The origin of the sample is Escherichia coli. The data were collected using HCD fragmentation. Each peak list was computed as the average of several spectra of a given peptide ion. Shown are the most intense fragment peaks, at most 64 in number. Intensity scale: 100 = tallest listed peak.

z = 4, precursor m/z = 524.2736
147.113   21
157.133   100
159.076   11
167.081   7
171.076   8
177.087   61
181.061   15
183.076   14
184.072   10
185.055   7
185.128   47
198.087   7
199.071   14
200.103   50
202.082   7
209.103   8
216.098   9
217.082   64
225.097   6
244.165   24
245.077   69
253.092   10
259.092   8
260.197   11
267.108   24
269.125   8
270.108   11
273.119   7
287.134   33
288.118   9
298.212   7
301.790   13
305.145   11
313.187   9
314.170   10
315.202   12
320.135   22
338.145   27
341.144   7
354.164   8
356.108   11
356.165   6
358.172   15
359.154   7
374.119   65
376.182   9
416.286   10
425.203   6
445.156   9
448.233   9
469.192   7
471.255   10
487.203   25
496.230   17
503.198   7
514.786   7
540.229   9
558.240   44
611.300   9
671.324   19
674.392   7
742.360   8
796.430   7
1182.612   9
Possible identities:
  AIVGSGAFAHSS[Carbamyl]GIHQDGVLK	90%
Modified residues: carbamylation on S12 | Share of listed intensity explained: 17% | Cleavages seen: 5 of 20 | Species: Escherichia coli
Fragment annotation:
y1	147.113
a2	157.133
b2	185.128
y2	260.197
y4	416.286
y7	796.430